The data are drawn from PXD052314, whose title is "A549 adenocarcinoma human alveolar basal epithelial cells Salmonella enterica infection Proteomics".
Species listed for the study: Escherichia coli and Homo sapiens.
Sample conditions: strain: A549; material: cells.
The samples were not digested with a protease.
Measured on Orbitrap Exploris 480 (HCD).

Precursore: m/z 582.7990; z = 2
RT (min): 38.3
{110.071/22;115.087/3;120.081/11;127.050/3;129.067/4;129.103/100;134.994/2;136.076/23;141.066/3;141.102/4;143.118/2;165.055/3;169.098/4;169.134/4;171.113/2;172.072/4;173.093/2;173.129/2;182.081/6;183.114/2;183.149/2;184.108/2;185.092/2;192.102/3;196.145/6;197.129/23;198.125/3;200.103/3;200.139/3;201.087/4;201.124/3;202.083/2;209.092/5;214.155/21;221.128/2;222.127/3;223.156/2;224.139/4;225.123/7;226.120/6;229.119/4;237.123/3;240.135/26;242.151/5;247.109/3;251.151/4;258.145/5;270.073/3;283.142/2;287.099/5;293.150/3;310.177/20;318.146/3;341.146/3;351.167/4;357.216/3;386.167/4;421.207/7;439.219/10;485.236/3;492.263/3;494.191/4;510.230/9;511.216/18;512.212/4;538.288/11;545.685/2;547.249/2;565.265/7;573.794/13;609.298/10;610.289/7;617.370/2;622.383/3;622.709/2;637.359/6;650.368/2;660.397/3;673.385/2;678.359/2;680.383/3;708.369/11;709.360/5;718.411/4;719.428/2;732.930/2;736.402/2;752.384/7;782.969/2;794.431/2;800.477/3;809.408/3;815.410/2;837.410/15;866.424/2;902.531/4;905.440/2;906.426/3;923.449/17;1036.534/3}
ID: QLGNDVVEKY
Confidence in the match: 99%
Mods: none; Chemical formula: C51H81N13O18; Theoretical neutral mass: 1163.5823 Da; Precursor error: +1.0 ppm; Matched intensity: 41%; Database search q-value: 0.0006; Protein's organism: Homo sapiens; Observed mass: 1163.583 Da; Order not fixed by the main ion series: none
Peak annotations: imm(Y) (136.076) | y1 (182.081) | a2 (214.155) | b2-H2O (224.139) | b2-NH3 (225.123) | b2 (242.151) | int(GND) (287.099) | y2-NH3 (293.150) | y2 (310.177) | int(VEK) (357.216) | int(GNDV) (386.167) | y3-H2O (421.207) | y3 (439.219) | b9^2 (492.263) | b5-H2O (510.230) | b5-NH3 (511.216) | y4 (538.288) | prec-H2O^2 (573.794) | b6-H2O (609.298) | b6-NH3 (610.289) | y5 (637.359) | b7-H2O (708.369) | b7-NH3 (709.360) | y6 (752.384) | b8-H2O (837.410) | y7 (866.424) | y8-H2O (905.440) | y8-NH3 (906.426) | y8 (923.449) | y9 (1036.534)